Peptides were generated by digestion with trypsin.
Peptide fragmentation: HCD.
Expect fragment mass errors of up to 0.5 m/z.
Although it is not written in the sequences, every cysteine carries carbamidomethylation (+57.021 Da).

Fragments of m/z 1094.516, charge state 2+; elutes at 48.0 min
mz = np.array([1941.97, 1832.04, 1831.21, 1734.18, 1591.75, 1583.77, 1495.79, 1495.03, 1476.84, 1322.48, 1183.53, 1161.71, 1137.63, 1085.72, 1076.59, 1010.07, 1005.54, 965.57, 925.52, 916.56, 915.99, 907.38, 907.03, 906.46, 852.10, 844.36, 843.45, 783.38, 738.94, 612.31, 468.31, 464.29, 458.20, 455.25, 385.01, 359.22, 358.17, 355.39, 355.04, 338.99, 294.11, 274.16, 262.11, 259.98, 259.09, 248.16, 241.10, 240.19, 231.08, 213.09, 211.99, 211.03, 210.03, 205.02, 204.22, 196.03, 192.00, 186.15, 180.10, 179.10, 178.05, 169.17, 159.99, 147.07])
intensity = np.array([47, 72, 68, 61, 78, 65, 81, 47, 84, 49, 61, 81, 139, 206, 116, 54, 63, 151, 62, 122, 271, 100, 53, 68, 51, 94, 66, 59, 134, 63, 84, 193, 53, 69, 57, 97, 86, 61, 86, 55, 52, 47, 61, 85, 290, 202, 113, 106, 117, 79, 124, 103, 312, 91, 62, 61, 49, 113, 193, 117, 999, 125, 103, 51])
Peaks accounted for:
147.07: y(1)
248.16: y(2)
464.29: y(4)
906.46: y(8)
1005.54: y(9)
1161.71: y(10)
1476.84: y(13)
1591.75: y(14)
915.99: y(17)²⁺
965.57: y(18)²⁺
259.09: b(2)
358.17: b(3)
455.25: b(4)
1183.53: b(11)
359.22: y(3)-H2O
241.10: b(2)-H2O
231.08: a(2) or y(2)-NH3
738.94: y(13)²⁺ or b(14)-H2O²⁺
1085.72: precursor-H2O²⁺
Possible sequences:
1) EEVPAADLSDRVPDTESETK [confident, 99%]
Modifications: none
Elemental formula: C90H146N24O39
Monoisotopic mass: 2187.0179 Da
Backbone bonds with an ion: 11 of 19
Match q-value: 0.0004
Precursor neutral mass: 2187.017 Da
Residues whose order the peaks leave open: L8-D10, P13-E16, S17-E18